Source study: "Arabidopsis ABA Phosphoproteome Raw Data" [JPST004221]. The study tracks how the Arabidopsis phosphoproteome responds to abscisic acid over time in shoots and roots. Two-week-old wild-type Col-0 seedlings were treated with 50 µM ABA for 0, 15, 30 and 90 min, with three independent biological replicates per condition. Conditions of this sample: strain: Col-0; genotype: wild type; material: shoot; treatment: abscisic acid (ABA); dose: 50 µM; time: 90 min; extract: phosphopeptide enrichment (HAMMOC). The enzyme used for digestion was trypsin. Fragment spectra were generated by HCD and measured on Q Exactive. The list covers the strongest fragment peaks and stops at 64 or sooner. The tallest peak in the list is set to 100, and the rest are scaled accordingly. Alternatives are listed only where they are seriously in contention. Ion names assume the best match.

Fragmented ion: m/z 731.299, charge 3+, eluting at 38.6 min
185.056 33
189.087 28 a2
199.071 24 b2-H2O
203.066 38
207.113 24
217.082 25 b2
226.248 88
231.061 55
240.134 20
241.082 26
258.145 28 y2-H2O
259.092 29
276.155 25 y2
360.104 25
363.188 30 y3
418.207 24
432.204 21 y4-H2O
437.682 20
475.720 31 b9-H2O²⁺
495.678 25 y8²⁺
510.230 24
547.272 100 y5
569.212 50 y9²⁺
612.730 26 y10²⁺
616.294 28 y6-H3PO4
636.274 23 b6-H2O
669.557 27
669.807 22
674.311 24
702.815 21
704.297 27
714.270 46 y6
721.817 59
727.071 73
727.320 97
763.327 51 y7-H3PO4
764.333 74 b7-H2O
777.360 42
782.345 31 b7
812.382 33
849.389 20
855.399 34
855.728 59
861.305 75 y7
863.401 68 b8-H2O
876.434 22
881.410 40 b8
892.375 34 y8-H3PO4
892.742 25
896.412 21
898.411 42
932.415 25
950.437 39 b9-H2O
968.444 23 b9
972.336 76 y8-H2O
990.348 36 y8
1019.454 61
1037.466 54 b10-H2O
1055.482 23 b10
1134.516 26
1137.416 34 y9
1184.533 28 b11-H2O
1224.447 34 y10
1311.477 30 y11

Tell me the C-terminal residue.
K, that is, lysine.

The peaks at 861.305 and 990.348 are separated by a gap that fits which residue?
The step is 129.043; glutamate (E) has residue mass 129.043 and matches it.

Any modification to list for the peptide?
Yes, modified as follows: oxidation on M13 and phosphorylation on S14.

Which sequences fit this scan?
ESNSVHQVSSFEM[+15.9949]S[+79.9663]PSSEK [fairly high, 95%]

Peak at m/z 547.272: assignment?
You are looking at y5 at m/z 547.272, which corresponds to the last 5 residues (PSSEK), charge 1+.

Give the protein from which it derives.
Calmodulin-binding receptor-like cytoplasmic kinase 3 (CRCK3, Q9ASQ5), residues 159 to 177 (not unique: other genes encoding it, 4).

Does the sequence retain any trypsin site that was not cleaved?
None.